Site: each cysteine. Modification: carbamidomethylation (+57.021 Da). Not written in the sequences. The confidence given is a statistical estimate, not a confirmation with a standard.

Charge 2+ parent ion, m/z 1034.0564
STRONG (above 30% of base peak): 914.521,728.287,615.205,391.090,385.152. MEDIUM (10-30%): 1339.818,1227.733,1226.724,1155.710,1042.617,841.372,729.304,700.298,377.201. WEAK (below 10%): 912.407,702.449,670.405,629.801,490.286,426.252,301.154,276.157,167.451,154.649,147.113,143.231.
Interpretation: [Gln->pyro-Glu]-QICDDIIALKPDLVITEK
Match confidence: 0.99
Precursor error: +0.6 ppm; Share of listed intensity explained: 89%; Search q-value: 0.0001; Source protein: T-complex protein 1 subunit gamma (TRIADDRAFT_50033, B3RS97); Observed mass: 2066.098 Da
Marked peaks: y1+ (147.113); y2+ (276.157); y3+ (377.201); b3+ (385.152); internal CDD (391.090); y4+ (490.286); b5+ (615.205); y12++ (670.405); a6+ (700.298); y6+ (702.449); b6+ (728.287); b7+ (841.372); b8+ (912.407); y8+ (914.521); y9+ (1042.617); y10+ (1155.710); y11+ (1226.724); y11+ 13C (1227.733); y12+ (1339.818)

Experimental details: The origin of the sample is Trichoplax sp. H2. Experimental condition: material: whole animals. Proteolytic enzyme: trypsin. Mass spectrometer Q Exactive, fragmentation HCD.